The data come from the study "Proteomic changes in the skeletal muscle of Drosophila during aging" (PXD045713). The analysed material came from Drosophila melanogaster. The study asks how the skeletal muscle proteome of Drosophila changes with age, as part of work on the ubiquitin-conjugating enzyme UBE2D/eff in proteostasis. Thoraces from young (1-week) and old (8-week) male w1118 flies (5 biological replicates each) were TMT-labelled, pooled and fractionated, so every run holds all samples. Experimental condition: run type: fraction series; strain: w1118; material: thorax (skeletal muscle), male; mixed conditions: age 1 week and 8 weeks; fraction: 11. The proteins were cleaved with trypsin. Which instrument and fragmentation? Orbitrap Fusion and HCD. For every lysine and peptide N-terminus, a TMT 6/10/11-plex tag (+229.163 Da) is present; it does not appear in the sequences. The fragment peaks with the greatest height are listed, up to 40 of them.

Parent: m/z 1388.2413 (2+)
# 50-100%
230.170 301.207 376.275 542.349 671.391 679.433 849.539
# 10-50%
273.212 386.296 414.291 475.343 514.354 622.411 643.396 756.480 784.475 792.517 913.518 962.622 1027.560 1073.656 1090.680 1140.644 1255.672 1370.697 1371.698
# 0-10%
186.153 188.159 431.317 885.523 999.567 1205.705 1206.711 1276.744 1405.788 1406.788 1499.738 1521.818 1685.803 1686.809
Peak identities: 376.275 y1+; 475.343 y2+; 622.411 y3+; 679.433 y4+; 792.517 y5+; 849.539 y6+; 962.622 y7+; 1090.680 y8+; 1205.705 y9+; 1276.744 y10+; 1405.788 y11+; 301.207 b1+; 414.291 b2+; 542.349 b3+; 671.391 b4+; 784.475 b5+; 913.518 b6+; 1027.560 b7+; 1140.644 b8+; 1255.672 b9+; 1370.697 b10+; 1499.738 b11+; 1685.803 b13+; 1073.656 y8-NH3+; 273.212 a1+; 386.296 a2+; 514.354 a3+; 643.396 a4+; 756.480 a5+; 885.523 a6+; 999.567 a7+; 230.170 cleaved tag; 1206.711 y9+ M+1; 1371.698 b10+ M+1; 1406.788 y11+ M+1; 1686.809 b13+ M+1
Best candidate: ALQELENIDDEADQLGIGFVK
Chance of being right: 0.99
Other candidates: none
Mods: only the fixed ones
Calculated mass: 2774.4744 Da
Backbone bonds with an ion: 20 of 20
Source protein: Hulk, isoform F (hlk, E1JGY6)
Residues: 202-222
Order not shown by the fragments: none